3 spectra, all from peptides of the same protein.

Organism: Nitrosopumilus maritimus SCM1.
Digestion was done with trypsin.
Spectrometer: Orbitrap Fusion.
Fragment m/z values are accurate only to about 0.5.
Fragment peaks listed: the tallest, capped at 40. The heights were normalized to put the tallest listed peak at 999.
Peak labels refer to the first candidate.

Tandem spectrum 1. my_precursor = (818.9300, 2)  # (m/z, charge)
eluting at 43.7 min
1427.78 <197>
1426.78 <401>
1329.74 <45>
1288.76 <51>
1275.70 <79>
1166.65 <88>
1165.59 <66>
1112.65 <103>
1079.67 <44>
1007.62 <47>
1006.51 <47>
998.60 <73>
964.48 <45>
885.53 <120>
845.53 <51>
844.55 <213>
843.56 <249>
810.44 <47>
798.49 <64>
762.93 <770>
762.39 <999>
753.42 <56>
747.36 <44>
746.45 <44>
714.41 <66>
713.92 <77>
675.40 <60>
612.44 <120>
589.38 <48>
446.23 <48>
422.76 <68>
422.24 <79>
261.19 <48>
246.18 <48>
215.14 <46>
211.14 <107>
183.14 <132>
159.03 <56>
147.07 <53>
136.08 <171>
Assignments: 147.07 [y1], 246.18 [y2], 446.23 [y4], 964.48 [y8], 1079.67 [y9], 1166.65 [y10], 1329.74 [y11], 1426.78 [y12], 713.92 [y12^2], 762.39 [y13^2], 211.14 [b2], 753.42 [y13-18^2], 183.14 [a2], 136.08 [immonium Y], 1427.78 [y12+i]
What it could be:
- IPPYSDEEFLSLVK 99%

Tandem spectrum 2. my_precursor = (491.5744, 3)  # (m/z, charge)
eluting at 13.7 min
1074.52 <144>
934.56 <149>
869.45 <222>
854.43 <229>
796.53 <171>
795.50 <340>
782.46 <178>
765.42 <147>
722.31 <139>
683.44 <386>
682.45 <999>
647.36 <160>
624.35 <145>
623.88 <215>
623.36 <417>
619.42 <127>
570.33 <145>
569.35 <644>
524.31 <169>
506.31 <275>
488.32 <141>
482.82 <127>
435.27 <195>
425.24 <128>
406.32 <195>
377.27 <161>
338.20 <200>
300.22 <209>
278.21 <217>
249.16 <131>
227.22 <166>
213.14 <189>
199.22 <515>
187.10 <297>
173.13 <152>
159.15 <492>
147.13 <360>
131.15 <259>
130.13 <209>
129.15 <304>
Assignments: 147.13 [y1], 278.21 [y2], 377.27 [y3], 506.31 [y4], 619.42 [y5], 159.15 [b2], 425.24 [b4], 213.14 [b4^2], 524.31 [b5], 854.43 [b8], 129.15 [y1-18], 488.32 [y4-18], 722.31 [b7-18], 131.15 [a2]
What it could be:
- SAEHVSENLEVMK 99%

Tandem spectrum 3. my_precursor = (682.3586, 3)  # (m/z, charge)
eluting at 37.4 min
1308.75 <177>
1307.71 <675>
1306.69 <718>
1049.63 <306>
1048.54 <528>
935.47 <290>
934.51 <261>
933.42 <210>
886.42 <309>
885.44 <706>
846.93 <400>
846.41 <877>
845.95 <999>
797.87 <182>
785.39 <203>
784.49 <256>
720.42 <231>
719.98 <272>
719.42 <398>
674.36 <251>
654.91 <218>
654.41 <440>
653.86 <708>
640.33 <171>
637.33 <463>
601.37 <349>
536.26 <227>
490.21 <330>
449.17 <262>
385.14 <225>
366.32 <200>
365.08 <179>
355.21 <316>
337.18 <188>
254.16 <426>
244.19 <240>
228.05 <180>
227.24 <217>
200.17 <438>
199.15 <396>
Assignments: 490.21 [y4], 366.32 [y6^2], 846.41 [y7], 933.42 [y8], 1306.69 [y11], 653.86 [y11^2], 719.42 [y12^2], 797.87 [y14^2], 845.95 [y15^2], 227.24 [b2], 355.21 [b3], 337.18 [b3-18], 199.15 [a2], 1307.71 [y11+i]
What it could be:
- LLQPGVMPEFSDLKPSMR 99%

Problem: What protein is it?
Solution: Aldo/keto reductase (Nmar_0937, A9A2C2).

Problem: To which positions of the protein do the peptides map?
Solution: LLQPGVMPEFSDLKPSMR (299-316), SAEHVSENLEVMK (336-348), IPPYSDEEFLSLVK (349-362).

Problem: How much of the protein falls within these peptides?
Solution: Coverage = 45/366 residues = 12%.